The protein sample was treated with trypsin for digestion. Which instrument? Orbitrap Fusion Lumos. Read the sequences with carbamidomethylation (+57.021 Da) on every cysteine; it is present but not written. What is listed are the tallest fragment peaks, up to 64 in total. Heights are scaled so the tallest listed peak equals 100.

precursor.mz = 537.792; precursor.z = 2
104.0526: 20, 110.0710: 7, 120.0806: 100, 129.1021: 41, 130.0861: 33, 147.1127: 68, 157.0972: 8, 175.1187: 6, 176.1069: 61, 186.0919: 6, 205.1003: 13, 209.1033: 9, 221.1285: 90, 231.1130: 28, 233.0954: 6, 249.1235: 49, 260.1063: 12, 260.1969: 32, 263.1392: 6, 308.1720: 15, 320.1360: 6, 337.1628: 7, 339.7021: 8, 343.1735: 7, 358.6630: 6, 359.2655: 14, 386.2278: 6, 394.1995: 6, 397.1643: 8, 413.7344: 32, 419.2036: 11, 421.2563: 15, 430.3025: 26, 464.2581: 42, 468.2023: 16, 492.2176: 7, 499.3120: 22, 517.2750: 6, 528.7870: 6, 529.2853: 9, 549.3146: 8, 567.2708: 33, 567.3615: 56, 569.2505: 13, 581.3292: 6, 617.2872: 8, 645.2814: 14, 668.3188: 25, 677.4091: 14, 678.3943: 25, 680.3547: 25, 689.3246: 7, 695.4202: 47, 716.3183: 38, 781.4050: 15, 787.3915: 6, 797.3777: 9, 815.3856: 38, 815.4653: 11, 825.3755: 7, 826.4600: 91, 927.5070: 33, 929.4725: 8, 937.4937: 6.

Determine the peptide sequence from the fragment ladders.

The precursor, m/z 537.792 with charge state 2+, has neutral mass 1073.569 Da.

Reading the y ions from the C-terminus, with water plus a proton (19.018) as the start:
y1 147.1127: +128.0949 = K
y2 260.1969: +113.0842 = L/I
y3 359.2655: +99.0686 = V
y4 430.3025: +71.0370 = A
y5 567.3615: +137.0590 = H
y6 695.4202: +128.0587 = Q
y7 826.4600: +131.0398 = M
y8 927.5070: +101.0470 = T
Spacing between the final y ion and MH+: 147.07 = F

b ions read from the N-terminal end; the starting point is a proton (1.007):
b2 249.1235: +248.1162 = perhaps F + T (order unknown)
b? 645.2814: +396.1579 = unidentified residues
b? 716.3183: +71.0369 = A
b? 815.3856: +99.0673 = V
From the last b ion to the whole peptide (MH+ - H2O): 241.18 = perhaps K + L/I (order unknown)

So the match is FTMQHAVIK, and its mass works out to 1073.569 Da. Caveat: nothing in these steps tells L from I.

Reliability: very strong
Fragment annotation: y1 at 147.1127 | y2 at 260.1969 | y3 at 359.2655 | y4 at 430.3025 | y5 at 567.3615 | y6 at 695.4202 | y7 at 826.4600 | y7^2+ at 413.7344 | y8 at 927.5070 | y8^2+ at 464.2581 | b2 at 249.1235 | b5 at 645.2814 | b6 at 716.3183 | b6^2+ at 358.6630 | b7 at 815.3856 | y1-18 at 129.1021 | y1-17 at 130.0861 | y6-17 at 678.3943 | y6-17^2+ at 339.7021 | b2-18 at 231.1130 | b7-18 at 797.3777 | a2 at 221.1285 | a5 at 617.2872 | a7 at 787.3915 | p-18^2+ at 528.7870 | int. TM-28 at 205.1003 | int. HA at 209.1033 | int. TM at 233.0954 | int. MQ at 260.1063 | int. HAV at 308.1720 | int. QHA at 337.1628 | int. MQH at 397.1643 | int. HAVI at 421.2563 | int. MQHA at 468.2023 | imm M at 104.0526 | imm H at 110.0710 | imm F at 120.0806